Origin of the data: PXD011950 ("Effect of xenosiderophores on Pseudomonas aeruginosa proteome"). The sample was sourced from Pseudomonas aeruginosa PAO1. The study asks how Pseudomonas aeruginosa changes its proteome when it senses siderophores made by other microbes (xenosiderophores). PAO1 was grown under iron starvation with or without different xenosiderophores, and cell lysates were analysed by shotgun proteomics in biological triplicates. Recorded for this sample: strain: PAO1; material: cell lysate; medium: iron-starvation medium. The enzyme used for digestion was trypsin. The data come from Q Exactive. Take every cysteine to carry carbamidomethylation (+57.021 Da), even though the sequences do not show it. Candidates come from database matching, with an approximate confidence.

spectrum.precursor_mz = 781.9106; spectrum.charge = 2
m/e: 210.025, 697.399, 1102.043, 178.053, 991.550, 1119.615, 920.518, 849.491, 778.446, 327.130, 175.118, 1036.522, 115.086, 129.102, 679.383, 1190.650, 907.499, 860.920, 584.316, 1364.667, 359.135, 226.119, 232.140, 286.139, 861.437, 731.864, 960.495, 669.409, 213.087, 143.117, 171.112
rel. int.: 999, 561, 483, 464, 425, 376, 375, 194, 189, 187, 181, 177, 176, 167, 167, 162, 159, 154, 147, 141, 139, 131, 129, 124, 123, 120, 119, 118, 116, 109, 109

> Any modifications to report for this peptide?
No, nothing to report.

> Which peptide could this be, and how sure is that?
VADSAQAAAVYLVER
Probability: 99%
Next best: n/a

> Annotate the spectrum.
y9 = 991.550 | y10 = 1119.615 | y8 = 920.518 | y7 = 849.491 | y6 = 778.446 | y1 = 175.118 | y5 = 679.383 | y11 = 1190.650 | b3 = 286.139 | a2 = 143.117 | b2 = 171.112

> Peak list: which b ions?
b2 and b3.

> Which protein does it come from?
HTH cro/C1-type domain-containing protein (PA3056, Q9HZF2), residues 83 to 97.